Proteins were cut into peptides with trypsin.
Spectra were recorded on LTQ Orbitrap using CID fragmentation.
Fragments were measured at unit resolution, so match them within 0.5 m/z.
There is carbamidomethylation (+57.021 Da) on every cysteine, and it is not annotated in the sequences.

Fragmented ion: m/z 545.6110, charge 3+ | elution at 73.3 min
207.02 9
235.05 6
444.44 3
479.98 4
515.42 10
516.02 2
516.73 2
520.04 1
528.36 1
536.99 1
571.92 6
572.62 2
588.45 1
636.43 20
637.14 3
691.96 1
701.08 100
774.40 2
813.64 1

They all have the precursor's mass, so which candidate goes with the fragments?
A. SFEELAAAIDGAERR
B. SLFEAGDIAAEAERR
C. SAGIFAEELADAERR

Choice A (SFEELAAAIDGAERR). The matched b and y ions number 9 for A, 2 for B and 2 for C.

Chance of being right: 0.99
Peak assignments:
444.44 → y8^2
479.98 → y9^2
571.92 → y11^2
636.43 → y12^2
701.08 → y13^2
235.05 → b2
207.02 → a2
515.42 → y10^2 or b10-18^2